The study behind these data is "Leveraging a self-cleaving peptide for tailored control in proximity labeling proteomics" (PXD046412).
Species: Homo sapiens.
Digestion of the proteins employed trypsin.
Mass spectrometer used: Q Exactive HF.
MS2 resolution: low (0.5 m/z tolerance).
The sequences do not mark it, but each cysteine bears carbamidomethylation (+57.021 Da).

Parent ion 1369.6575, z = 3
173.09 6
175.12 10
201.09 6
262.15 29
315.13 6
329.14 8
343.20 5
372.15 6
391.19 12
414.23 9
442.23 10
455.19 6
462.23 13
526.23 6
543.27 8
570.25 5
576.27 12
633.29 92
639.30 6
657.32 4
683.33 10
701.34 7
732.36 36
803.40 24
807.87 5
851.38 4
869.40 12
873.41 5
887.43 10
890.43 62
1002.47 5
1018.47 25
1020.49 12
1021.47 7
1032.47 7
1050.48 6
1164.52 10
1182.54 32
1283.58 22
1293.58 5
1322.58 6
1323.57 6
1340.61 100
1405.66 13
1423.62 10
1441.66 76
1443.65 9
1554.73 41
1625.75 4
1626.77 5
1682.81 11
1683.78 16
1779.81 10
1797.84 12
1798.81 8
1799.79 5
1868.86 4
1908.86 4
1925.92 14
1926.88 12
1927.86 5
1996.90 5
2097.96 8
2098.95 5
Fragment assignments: nothing assigned
Possible sequences: no peptide assigned